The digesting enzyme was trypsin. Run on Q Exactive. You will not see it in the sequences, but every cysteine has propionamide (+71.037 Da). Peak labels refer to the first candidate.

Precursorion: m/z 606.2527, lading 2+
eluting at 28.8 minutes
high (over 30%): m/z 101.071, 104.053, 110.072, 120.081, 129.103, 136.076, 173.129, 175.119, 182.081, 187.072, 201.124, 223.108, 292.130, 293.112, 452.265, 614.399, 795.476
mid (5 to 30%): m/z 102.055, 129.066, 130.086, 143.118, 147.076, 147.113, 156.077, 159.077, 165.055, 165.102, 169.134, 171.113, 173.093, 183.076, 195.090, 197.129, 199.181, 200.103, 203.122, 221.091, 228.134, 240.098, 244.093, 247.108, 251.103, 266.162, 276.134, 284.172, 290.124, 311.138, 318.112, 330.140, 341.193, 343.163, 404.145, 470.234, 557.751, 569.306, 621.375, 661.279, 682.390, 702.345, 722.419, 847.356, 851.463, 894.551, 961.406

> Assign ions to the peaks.
y1 +K 147.113 | y2 +H 284.172 | y5 +DMM 661.279 | y6 +W 847.356 | y7 +N 961.406 | b2 +SY 251.103 | y1-H2O 129.103 | y1-NH3 130.086 | y2-H2O 266.162 | a2 223.108 | M immonium 104.053 | H immonium 110.072 | Y immonium 136.076

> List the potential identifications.
SYNWDMMHK
Probability: 0.99

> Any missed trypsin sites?
None present.

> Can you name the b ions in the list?
b2.

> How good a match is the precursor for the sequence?
The deviation from the calculated m/z of 606.2523 is +0.7 ppm.